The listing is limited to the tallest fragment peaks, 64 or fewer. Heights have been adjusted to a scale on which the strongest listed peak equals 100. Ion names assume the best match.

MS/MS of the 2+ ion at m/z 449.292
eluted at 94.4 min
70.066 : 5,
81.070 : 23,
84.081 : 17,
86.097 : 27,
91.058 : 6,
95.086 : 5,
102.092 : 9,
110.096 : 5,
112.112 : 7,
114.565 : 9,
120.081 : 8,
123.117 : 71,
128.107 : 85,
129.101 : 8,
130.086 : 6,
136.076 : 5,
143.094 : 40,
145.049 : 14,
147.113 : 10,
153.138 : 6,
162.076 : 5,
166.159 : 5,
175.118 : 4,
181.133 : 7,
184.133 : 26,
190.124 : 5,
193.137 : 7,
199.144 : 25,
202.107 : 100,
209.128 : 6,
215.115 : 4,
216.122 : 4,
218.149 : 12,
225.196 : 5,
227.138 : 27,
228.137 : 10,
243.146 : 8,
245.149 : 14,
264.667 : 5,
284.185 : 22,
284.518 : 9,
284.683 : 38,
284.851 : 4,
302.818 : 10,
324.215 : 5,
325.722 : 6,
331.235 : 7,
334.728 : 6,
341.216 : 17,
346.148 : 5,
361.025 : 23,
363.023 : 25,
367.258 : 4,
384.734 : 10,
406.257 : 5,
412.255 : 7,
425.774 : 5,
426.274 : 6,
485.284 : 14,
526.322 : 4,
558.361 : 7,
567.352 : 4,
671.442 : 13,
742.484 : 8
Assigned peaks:
- 128.107: a1+
- 227.138: b2+
- 86.097: immonium L/I
- 199.144: a2+
- 84.081: immonium K-NH3
- 341.216: internal-INL
- 671.442: y6+
- 218.149: y2+
- 147.113: y1+
- 742.484: y7+
- 129.101: y1-H2O+
- 412.255: internal-AINL
- 558.361: y5+
- 331.235: y3+
- 130.086: y1-NH3+
- 209.128: b2-H2O+
- 567.352: b5+
Leading candidate: [+42.0106]-LAINLLAK [70%]; or anything else [30%]

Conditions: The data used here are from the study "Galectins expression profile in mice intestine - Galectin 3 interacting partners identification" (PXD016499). The biological material was derived from Mus musculus. Recorded for this sample: strain: C57BL/6; material: jejunum enterocytes. Protein cleavage by trypsin. Dissociation method: HCD.